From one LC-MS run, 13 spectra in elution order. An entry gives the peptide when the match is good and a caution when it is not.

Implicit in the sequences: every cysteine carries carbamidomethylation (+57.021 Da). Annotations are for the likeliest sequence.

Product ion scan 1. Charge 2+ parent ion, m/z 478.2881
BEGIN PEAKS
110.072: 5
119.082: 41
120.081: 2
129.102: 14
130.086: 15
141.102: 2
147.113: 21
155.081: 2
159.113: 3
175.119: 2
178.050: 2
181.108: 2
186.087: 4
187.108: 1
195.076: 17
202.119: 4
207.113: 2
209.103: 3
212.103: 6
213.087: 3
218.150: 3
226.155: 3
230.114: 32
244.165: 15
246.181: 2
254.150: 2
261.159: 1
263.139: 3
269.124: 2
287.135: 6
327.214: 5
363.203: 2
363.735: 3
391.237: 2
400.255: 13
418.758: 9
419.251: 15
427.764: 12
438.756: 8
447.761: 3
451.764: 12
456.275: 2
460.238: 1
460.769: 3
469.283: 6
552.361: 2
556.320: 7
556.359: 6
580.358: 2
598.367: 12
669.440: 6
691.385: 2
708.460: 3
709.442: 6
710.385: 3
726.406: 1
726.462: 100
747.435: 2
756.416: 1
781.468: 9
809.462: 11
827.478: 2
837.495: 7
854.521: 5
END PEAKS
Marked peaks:
- y1, 147.113
- y2, 246.181
- y4, 400.255
- y5, 556.359
- y6, 669.440
- y7, 726.462
- y7++, 363.735
- y8, 854.521
- y8++, 427.764
- b2, 230.114
- b3, 287.135
- b5, 556.320
- b8, 809.462
- y1-H2O, 129.102
- y1-NH3, 130.086
- y8-NH3, 837.495
- y8-NH3++, 419.251
- b2-H2O, 212.103
- b2-NH3, 213.087
- b3-H2O, 269.124
- a2, 202.119
- a8, 781.468
- prec-H2O++, 469.283
- internal PG, 155.081
- internal QG, 186.087
- internal PGV, 254.150
- internal GLR, 327.214
Rank 1: TQGLRPGVK (confident, 99%)
Chemical formula: C41H74N14O12

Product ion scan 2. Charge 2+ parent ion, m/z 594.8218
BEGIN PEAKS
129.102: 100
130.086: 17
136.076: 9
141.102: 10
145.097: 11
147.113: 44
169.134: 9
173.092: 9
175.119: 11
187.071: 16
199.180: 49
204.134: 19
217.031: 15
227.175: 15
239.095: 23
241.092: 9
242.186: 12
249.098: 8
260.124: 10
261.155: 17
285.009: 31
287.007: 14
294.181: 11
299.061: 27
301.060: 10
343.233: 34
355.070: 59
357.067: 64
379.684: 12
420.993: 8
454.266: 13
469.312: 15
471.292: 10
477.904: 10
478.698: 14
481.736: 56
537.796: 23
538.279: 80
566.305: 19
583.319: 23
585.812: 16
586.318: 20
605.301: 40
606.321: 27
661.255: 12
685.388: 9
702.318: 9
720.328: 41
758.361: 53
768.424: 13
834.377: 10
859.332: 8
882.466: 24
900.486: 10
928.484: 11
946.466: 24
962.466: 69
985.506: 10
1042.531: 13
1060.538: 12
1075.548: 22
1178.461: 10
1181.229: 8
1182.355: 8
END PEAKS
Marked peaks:
- y1, 147.113
- y3, 343.233
- y4, 471.292
- y5, 586.318
- y6, 685.388
- y9, 1075.548
- y9++, 538.279
- b2, 242.186
- b9, 1042.531
- y1-H2O, 129.102
- y1-NH3, 130.086
- y4-NH3, 454.266
- y7-CH4SO, 768.424
- prec-H2O++, 585.812
Rank 1: LKN(deam)M(ox)VDQPVK (leaning, 80%)

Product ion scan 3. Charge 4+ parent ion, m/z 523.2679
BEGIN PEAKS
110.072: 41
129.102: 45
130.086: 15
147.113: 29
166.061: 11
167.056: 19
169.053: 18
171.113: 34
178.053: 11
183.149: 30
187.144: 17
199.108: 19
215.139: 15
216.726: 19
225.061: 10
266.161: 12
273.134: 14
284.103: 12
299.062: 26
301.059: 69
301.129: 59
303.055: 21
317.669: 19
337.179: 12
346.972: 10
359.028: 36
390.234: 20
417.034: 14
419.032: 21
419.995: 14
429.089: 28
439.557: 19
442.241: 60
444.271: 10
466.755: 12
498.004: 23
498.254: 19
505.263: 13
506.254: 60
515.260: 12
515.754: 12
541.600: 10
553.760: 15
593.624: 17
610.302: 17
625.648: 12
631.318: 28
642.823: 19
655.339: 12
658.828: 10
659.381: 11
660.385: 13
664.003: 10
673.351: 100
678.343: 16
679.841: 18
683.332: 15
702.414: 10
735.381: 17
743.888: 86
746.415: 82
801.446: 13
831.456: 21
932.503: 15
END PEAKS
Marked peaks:
- y1, 147.113
- y4, 390.234
- y5, 505.263
- y7, 673.351
- y7++, 337.179
- y8, 801.446
- y13++, 642.823
- y14++, 678.343
- y18+++, 593.624
- y19+++, 631.318
- y20++++, 498.004
- b2, 199.108
- b7, 735.381
- y1-H2O, 129.102
- y1-NH3, 130.086
- y7-H2O, 655.339
- a2, 171.113
- H immonium, 110.072
- y20++++ isotope, 498.254
Rank 1: TPIGTHQAGSMAHKPAN(deam)GSVK (fairly confident, 90%)
Chemical formula: C88H144N28O29S

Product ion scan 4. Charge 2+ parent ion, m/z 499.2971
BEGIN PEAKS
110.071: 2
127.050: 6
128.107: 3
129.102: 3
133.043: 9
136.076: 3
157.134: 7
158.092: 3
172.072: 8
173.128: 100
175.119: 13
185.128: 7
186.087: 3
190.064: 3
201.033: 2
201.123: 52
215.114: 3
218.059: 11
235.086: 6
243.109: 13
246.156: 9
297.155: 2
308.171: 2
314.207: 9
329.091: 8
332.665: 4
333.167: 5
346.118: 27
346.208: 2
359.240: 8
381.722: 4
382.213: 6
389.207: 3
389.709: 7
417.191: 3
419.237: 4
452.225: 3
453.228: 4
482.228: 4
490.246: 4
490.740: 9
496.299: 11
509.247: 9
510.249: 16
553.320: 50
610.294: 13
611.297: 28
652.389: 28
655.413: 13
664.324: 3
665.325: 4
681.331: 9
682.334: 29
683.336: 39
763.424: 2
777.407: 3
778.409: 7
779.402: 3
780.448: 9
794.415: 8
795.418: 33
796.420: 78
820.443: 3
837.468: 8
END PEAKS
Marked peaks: no assignments
Rank 1: no reliable match

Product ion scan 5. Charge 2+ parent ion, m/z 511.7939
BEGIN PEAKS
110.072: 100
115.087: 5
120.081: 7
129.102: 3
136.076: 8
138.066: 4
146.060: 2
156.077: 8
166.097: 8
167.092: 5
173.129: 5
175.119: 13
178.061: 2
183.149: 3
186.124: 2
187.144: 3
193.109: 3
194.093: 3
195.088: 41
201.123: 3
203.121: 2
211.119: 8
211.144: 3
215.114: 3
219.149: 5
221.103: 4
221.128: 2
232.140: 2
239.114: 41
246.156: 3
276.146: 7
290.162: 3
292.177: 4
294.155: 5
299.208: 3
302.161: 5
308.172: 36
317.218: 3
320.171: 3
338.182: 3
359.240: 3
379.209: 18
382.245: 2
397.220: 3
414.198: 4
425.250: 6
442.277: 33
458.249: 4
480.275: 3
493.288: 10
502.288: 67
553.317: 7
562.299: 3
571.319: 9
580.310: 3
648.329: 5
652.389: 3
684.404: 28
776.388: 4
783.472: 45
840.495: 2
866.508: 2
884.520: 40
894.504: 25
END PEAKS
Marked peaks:
- y1, 175.119
- y2, 232.140
- y4, 442.277
- y5, 571.319
- y6, 684.404
- y7, 783.472
- y8, 884.520
- b2, 239.114
- b3, 338.182
- b5, 580.310
- y2-NH3, 215.114
- y4-NH3, 425.250
- y8-H2O, 866.508
- b2-H2O, 221.103
- b3-H2O, 320.171
- b5-H2O, 562.299
- a2, 211.119
- prec-H2O++, 502.288
- internal TV-CO, 173.129
- internal PI-CO, 183.149
- internal TV, 201.123
- internal PI, 211.144
- H immonium, 110.072
Rank 1: HTVLEPIGR via the M+1 peak (confident, 99%)
Chemical formula: C45H76N14O13

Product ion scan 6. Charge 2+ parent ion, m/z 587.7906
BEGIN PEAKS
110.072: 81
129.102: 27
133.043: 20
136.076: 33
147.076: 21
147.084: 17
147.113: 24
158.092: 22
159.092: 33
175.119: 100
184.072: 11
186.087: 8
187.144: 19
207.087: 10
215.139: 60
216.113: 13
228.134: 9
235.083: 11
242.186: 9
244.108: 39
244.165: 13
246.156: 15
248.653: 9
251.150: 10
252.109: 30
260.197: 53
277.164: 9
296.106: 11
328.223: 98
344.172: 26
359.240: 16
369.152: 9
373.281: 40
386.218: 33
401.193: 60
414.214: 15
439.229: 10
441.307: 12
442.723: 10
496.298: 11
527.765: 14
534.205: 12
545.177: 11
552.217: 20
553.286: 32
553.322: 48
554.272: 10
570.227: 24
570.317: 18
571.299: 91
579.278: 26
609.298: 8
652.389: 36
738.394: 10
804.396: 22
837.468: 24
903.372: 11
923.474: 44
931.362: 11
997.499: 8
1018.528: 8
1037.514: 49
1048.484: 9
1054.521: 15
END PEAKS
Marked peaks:
- y1, 175.119
- y3, 439.229
- y5, 738.394
- y7, 923.474
- y8, 1037.514
- b2, 252.109
- y1-NH3, 158.092
- b2-NH3, 235.083
- prec-NH3++, 579.278
- H immonium, 110.072
- Y immonium, 136.076
- W immonium, 159.092
Rank 1: HNGQWIYTR (confident, 99%)
Chemical formula: C53H75N17O14

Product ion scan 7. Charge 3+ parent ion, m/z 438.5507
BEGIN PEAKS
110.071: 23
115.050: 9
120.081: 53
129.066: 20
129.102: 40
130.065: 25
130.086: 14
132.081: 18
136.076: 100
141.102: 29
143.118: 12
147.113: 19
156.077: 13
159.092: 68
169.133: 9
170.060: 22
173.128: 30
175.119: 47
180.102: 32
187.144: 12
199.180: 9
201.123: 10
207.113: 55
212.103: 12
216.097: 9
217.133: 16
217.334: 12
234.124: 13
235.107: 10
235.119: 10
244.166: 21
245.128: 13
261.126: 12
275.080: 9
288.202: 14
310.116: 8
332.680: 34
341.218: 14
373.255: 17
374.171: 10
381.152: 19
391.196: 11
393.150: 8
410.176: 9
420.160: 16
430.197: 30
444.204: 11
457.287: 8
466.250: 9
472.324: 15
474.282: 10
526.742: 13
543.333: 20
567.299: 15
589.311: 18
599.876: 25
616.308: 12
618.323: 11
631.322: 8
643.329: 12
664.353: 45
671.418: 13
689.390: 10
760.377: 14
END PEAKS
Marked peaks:
- y1, 156.077
- y4, 466.250
- y5, 567.299
- y6, 664.353
- y6++, 332.680
- b2, 235.107
- y2-H2O, 235.119
- a2, 207.113
- H immonium, 110.071
- Y immonium, 136.076
- W immonium, 159.092
Rank 1: AYWGTAPTGRPH (leaning, 75%)

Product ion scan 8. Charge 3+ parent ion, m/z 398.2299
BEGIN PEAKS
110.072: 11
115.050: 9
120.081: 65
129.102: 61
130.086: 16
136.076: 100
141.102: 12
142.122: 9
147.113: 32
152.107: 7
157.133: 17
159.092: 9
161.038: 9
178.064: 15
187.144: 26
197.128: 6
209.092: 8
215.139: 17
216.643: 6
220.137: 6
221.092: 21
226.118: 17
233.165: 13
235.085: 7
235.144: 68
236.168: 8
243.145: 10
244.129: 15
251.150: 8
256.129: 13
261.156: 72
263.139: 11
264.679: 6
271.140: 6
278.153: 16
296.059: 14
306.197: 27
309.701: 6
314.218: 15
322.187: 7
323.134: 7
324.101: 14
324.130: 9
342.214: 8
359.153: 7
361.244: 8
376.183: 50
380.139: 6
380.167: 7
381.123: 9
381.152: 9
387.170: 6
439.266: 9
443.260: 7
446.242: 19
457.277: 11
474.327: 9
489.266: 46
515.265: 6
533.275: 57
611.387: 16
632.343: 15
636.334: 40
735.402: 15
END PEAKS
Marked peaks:
- y1, 147.113
- y2, 261.156
- y3, 376.183
- y4, 489.266
- y5, 636.334
- y6, 735.402
- b2, 215.139
- b3, 457.277
- y1-H2O, 129.102
- y1-NH3, 130.086
- y2-H2O, 243.145
- y2-NH3, 244.129
- y3-NH3, 359.153
- b2-H2O, 197.128
- b3-H2O, 439.266
- b3-H2O++, 220.137
- a2, 187.144
- internal TK(gg)V, 443.260
- F immonium, 120.081
Rank 1: LTK(gg)VFLDNK via the M+1 peak (confident, 99%)
Chemical formula: C54H90N14O16

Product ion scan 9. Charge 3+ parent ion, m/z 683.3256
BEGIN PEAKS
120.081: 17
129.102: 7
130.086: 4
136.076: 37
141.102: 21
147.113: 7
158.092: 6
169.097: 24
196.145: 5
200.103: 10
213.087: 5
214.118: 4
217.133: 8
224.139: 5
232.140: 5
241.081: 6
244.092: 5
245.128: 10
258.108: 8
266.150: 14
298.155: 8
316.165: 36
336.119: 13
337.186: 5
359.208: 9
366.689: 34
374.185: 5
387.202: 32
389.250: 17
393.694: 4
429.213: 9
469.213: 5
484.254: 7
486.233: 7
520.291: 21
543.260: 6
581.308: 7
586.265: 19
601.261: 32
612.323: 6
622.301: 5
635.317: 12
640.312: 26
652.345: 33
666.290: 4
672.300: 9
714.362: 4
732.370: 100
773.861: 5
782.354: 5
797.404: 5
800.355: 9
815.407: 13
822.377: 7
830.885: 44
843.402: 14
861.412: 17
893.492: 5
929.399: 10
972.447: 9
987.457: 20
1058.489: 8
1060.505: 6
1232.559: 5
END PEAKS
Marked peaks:
- y1, 147.113
- y2, 389.250
- y3, 520.291
- y4, 635.317
- y5, 732.370
- y5++, 366.689
- y6, 861.412
- y8, 1060.505
- y10, 1232.559
- y13++, 782.354
- y14++, 830.885
- b2, 169.097
- b3, 316.165
- b4, 387.202
- b5, 484.254
- b6, 581.308
- b7, 652.345
- b8, 815.407
- b10, 987.457
- b11, 1058.489
- y1-H2O, 129.102
- y1-NH3, 130.086
- y5-H2O, 714.362
- y6-H2O, 843.402
- y7-NH3, 972.447
- y7-H2O++, 486.233
- y14-NH3++, 822.377
- b3-H2O, 298.155
- b8-H2O, 797.404
- a2, 141.102
- a4, 359.208
- internal AQ, 200.103
- internal PD, 213.087
- internal PF-CO, 217.133
- internal GDA, 244.092
- internal PF, 245.128
- internal QE, 258.108
- internal APP, 266.150
- internal YGD, 336.119
- internal APPA, 337.186
- internal MK(gg), 374.185
- internal PPAY, 429.213
- internal PDMK(gg), 586.265
- internal PPAYGD, 601.261
- F immonium, 120.081
- Y immonium, 136.076
Rank 1: APFAPPAYGDAQEPDMK(gg)K via the M+1 peak (confident, 99%)
Chemical formula: C91H135N23O29S

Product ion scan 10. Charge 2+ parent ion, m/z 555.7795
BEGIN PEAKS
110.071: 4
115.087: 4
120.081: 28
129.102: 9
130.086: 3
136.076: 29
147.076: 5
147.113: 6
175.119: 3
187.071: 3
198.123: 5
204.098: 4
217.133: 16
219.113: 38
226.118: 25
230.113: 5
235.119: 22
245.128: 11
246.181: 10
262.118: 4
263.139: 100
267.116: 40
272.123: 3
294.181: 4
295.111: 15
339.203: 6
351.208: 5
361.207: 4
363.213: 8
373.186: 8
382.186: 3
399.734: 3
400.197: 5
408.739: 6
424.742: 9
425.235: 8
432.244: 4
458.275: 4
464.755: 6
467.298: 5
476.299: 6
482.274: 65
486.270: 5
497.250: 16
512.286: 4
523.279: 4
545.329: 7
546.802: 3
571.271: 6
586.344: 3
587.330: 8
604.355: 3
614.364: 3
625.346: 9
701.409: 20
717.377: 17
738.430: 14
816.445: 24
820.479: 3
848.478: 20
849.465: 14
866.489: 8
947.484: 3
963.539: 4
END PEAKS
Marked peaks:
- y1, 147.113
- y2, 246.181
- y3, 361.207
- y4, 432.244
- y5, 545.329
- y7, 717.377
- y8, 816.445
- y9, 947.484
- b2, 295.111
- y1-H2O, 129.102
- y1-NH3, 130.086
- a2, 267.116
- internal VGD, 272.123
- Y immonium, 136.076
Rank 1: YMVGDIADVK (confident, 99%)
Chemical formula: C49H79N11O16S

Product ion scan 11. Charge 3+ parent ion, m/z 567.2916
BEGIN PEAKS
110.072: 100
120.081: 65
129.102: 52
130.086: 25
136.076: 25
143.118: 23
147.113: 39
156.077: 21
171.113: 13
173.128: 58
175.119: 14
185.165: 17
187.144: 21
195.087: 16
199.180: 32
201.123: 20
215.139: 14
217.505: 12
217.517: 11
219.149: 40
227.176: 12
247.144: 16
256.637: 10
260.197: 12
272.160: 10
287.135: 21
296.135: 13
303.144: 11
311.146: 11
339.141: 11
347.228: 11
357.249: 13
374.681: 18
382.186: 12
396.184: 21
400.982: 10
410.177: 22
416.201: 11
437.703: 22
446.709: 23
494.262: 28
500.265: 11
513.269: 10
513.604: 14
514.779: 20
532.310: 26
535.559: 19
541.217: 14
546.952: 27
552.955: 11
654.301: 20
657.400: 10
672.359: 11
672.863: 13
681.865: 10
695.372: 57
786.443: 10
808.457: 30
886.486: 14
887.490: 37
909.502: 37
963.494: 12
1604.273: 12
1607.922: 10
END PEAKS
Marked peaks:
- y1, 147.113
- y2, 260.197
- y3, 347.228
- y5, 532.310
- y6, 695.372
- y7, 808.457
- y8, 909.502
- y13+++, 500.265
- b3, 339.141
- b4, 410.177
- b5, 541.217
- b6, 654.301
- b7++, 396.184
- b8++, 446.709
- y1-H2O, 129.102
- y1-NH3, 130.086
- y9-H2O++, 514.779
- y12-H2O++, 672.359
- b8-H2O++, 437.703
- a3, 311.146
- internal SL-CO, 173.128
- internal TL-CO, 187.144
- internal GH, 195.087
- internal SL, 201.123
- internal TL, 215.139
- H immonium, 110.072
- Y immonium, 136.076
- y12-H2O++ isotope, 672.863
Rank 1: (carb)-TGHAMLHTLYGQSLK (leaning, 80%)

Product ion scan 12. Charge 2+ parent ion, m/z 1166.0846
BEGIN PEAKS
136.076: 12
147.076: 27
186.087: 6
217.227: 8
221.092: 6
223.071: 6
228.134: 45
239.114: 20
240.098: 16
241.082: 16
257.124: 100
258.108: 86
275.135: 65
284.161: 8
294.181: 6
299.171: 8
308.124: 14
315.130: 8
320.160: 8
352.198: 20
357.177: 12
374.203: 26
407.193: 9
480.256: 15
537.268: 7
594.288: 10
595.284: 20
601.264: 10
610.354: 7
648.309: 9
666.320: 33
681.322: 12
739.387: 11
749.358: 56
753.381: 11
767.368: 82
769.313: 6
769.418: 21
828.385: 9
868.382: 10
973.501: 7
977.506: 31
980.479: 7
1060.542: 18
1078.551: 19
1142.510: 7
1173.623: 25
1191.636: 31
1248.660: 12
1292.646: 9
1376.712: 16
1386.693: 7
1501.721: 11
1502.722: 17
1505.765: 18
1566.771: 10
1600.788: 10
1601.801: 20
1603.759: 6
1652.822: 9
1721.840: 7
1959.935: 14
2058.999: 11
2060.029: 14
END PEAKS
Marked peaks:
- y7, 769.418
- y9, 973.501
- y13, 1386.693
- y14, 1501.721
- y15, 1600.788
- b3-H2O, 284.161
- b6-NH3, 601.264
- y14 isotope, 1502.722
Rank 1: STLMNAIVN(deam)GQVEGFPSPDVVR (tentative, 60%)

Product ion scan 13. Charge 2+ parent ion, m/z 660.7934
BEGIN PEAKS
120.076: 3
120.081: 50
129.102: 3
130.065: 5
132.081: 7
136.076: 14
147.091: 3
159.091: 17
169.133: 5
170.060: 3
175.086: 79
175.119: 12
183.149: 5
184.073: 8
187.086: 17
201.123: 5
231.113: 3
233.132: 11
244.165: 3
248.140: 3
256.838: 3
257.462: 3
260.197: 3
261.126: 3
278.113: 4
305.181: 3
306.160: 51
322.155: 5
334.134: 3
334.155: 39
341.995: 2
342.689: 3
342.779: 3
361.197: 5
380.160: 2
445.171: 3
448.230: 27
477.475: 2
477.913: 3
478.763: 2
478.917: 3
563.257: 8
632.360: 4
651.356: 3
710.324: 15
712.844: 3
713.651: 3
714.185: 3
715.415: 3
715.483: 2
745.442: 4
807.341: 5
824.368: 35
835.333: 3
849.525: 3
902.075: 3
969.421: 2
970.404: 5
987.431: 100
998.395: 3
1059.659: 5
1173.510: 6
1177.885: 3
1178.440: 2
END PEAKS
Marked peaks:
- y1, 175.119
- y2, 361.197
- y3, 448.230
- y4, 563.257
- y5, 710.324
- y6, 824.368
- y7, 987.431
- y8, 1173.510
- b2, 334.155
- y6-NH3, 807.341
- y7-H2O, 969.421
- y7-NH3, 970.404
- a2, 306.160
- internal YN, 278.113
- F immonium, 120.081
- Y immonium, 136.076
- W immonium, 159.091
Rank 1: FWYNFDSWR (confident, 99%)
Chemical formula: C66H77N15O15

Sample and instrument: The biological source of the sample is Phaffia rhodozyma. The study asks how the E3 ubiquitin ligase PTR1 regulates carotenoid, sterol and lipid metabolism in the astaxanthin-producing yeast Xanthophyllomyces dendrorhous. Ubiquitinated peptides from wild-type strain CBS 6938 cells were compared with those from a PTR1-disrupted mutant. Recorded for this sample: strain: CBS 6938; genotype: wild type; material: cells; time: 12 h culture; extract: K-ε-GG ubiquitin remnant peptide enrichment. Protease for the digest: trypsin. Acquired on Q Exactive HF-X with HCD.